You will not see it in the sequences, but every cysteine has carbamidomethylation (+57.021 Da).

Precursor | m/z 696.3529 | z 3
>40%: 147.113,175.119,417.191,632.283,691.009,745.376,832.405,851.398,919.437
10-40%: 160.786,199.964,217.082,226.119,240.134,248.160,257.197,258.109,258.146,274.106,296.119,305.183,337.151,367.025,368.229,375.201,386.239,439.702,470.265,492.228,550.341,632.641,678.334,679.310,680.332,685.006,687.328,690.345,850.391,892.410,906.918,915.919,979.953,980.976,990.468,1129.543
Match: KKEPQVSTTTHYNHMGTK (fairly high, 90%)
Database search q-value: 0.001 | Species: Mus musculus | Order not fixed by the main ion series: P4-H11, N13-M15
Fragment annotation: 147.11: y1, 248.16: y2, 257.20: b2, 305.18: y3, 368.23: b3-H2O, 386.24: b3, 417.19: y7-NH3++, 687.33: y6, 690.35: precursor-H2O+++, 850.39: y7, 851.40: y15++, 906.92: y16-H2O++, 915.92: y16++

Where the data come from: Origin (species): Mus musculus. Sample details: material: brain tryptic digest; dose: 100 ng peptide injected. Digest: trypsin. Instrument: Q Exactive; fragmentation: HCD.